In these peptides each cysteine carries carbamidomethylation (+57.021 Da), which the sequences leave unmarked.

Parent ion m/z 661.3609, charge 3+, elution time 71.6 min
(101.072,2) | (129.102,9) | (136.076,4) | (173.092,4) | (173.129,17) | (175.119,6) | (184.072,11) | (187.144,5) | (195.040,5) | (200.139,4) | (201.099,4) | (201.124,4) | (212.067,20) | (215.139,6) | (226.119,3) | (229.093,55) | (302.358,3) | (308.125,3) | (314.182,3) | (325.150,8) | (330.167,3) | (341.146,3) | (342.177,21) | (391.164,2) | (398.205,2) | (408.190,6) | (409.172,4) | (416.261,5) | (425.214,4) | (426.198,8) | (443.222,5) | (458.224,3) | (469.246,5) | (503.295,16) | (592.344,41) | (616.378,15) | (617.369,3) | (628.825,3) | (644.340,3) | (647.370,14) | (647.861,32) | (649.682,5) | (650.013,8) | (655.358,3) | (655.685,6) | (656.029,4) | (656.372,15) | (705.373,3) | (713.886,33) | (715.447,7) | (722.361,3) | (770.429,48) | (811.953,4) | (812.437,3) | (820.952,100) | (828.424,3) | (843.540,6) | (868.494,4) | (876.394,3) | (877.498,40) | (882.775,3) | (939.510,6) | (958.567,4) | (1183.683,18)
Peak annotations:
mz,ion
101.072,Imm-Q
173.129,int. IS-CO
175.119,y1
187.144,int. LT-CO
201.099,a2
201.124,int. IS
212.067,b2-NH3
215.139,int. LT
226.119,int. QP
229.093,b2
314.182,a3
325.150,b3-NH3
330.167,int. TLD
341.146,int. DQP
342.177,b3
416.261,y4
425.214,b4-H2O
426.198,b4-NH3
443.222,b4
458.224,int. TLDQ
503.295,y5
592.344,y11^2+
616.378,y6
647.370,y12-H2O^2+
647.861,y12-NH3^2+
655.358,parent-H2O^3+
655.685,parent-NH3^3+
656.372,y12^2+
705.373,y13-NH3^2+
713.886,y13^2+
715.447,y7
770.429,y14^2+
811.953,y15-H2O^2+
812.437,y15-NH3^2+
820.952,y15^2+
843.540,y8
868.494,y16-H2O^2+
877.498,y16^2+
958.567,y9
1183.683,y11
ID: NNLTLDQPQDKVISGIAR (confidence 99%)
Modifications: none
Bond coverage: 13 of 17
Taxon: Homo sapiens
Order not fixed by the main ion series: P8-Q9, G15-A17

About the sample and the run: Sample species: Homo sapiens. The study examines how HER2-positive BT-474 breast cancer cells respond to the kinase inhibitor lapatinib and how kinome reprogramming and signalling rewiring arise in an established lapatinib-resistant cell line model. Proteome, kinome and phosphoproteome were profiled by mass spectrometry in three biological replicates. Recorded for this sample: material: cultured breast cancer cells. Proteins were digested with trypsin. These are HCD spectra.